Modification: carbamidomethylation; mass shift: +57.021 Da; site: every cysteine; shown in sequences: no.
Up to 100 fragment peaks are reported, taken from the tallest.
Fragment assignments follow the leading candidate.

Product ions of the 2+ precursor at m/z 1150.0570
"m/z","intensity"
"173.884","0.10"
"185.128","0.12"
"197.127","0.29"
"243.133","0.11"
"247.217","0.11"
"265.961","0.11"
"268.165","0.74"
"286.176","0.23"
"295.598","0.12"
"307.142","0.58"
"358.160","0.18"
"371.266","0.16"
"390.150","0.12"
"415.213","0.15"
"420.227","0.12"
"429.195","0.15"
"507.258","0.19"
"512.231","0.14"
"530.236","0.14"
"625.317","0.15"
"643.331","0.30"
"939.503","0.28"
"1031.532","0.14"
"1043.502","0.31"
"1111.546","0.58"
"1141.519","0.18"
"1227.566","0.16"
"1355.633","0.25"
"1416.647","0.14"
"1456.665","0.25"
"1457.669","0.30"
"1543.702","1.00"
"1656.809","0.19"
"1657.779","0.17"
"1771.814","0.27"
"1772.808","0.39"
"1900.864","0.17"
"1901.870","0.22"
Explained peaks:
307.14,y2 +CK
420.23,y3 +L
507.26,y4 +S
939.50,y7 +RLY
1111.55,y9 +GD
1355.63,y11 +ED
1456.67,y12 +T
1543.70,y13 +S
1656.81,y14 +I
1771.81,y15 +D
1900.86,y16 +E
286.18,b3 +ITA
643.33,b6 +LED
197.13,b2-18
268.17,b3-18
625.32,b6-18
1227.57,b12-18
185.13,internal AL
243.13,internal LE
358.16,internal LED
429.20,internal ALED
1457.67,y12 isotope
1772.81,y15 isotope
1901.87,y16 isotope
Assignment: ITALEDISTEDGDRLYSLCK
Confidence in the match: firm, 99%
PTMs: only the fixed ones | Matched intensity: 77% | Cleavages seen: 12 of 19 | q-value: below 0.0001 | Protein match: Centromere/kinetochore protein zw10 homolog (ZW10, O43264) | Organism: Homo sapiens | Neutral mass: 2298.099 Da | Order not shown by the fragments: I1-A3, E10-D11, G12-D13, R14-Y16, C19-K20

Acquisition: Material from Homo sapiens was analysed. Recorded for this sample: material: retinal pigment epithelium, organelle-enriched fraction; clinical group: early AMD (Minnesota Grading System stage 2). The proteins underwent trypsin digestion. The spectra were recorded on Orbitrap Fusion Lumos.